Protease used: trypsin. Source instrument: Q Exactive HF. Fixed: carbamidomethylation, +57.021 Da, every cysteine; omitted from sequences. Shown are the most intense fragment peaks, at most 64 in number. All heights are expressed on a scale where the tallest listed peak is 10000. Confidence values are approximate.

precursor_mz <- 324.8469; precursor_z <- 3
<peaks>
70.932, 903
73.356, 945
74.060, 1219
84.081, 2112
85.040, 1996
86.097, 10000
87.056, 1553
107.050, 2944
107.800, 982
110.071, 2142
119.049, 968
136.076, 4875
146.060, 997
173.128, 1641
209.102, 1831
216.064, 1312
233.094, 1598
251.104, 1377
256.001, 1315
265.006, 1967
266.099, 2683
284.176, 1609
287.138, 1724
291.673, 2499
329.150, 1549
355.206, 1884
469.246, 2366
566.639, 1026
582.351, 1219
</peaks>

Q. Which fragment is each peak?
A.
| m/z | ion |
|---|---|
| 74.06 | y1 2+ |
| 284.18 | y2 |
| 355.21 | y3 |
| 469.25 | y4 |
| 291.67 | y5 2+ |
| 87.06 | a1 |
| 84.08 | immonium K-NH3 |
| 86.10 | immonium L/I |
| 110.07 | immonium H |
| 136.08 | immonium Y |

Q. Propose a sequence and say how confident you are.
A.
1. NYLLNAHK	98%

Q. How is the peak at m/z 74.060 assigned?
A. m/z 74.060 is assigned as y1 2+, that is, the last residue (K), charge 2+.

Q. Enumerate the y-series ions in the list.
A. y1, y2, y3, y4 and y5.

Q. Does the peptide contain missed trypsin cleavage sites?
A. None were missed.

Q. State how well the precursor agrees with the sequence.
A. The mass error is 0.0 ppm, as the calculated m/z is 324.8469.